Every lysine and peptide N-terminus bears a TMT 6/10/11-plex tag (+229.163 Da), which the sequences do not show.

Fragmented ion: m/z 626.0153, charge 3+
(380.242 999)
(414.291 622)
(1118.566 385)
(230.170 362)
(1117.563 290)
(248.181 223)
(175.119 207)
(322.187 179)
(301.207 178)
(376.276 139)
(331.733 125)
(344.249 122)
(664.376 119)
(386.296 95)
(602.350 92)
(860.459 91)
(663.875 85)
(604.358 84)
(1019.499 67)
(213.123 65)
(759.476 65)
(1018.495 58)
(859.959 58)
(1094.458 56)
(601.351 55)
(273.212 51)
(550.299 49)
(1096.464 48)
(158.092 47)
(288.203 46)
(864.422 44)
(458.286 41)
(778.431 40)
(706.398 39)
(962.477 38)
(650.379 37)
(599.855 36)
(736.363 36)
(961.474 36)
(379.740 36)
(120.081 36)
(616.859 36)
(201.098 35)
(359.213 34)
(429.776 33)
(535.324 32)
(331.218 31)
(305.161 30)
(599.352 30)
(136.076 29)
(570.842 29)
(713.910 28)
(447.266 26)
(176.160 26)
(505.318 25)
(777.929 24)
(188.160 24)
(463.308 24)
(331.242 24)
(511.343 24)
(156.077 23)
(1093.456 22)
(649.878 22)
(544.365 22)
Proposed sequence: KGDVGPGAGEVEFR
Match confidence: very high, 99%
Close rivals: none found
PTMs: only the fixed ones | Precursor error: -0.8 ppm | Share of listed intensity explained: 56% | Measured neutral mass: 1875.024 Da | Residues whose order the peaks leave open: K1-D3, V11-E12
Ions assigned:
175.119	y1
322.187	y2
550.299	y4
736.363	y6
864.422	y8
961.474	y9
1018.495	y10
1117.563	y11
759.476	b3
380.242	b3++
429.776	b4++
458.286	b5++
535.324	b7++
570.842	b8++
599.352	b9++
663.875	b10++
777.929	b12++
158.092	y1-NH3
305.161	y2-NH3
120.081	F immonium
230.170	whole tag
599.855	b9++ M+1
664.376	b10++ M+1
778.431	b12++ M+1
962.477	y9 M+1
1019.499	y10 M+1
1118.566	y11 M+1

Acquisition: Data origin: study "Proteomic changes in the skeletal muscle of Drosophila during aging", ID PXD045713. Species sampled: Drosophila melanogaster. Recorded for this sample: run type: fraction series; strain: w1118; material: thorax (skeletal muscle), male; mixed conditions: age 1 week and 8 weeks; fraction: 14. The proteins were cleaved with trypsin. The peptide ions were fragmented by HCD; the mass spectrometer was Orbitrap Fusion.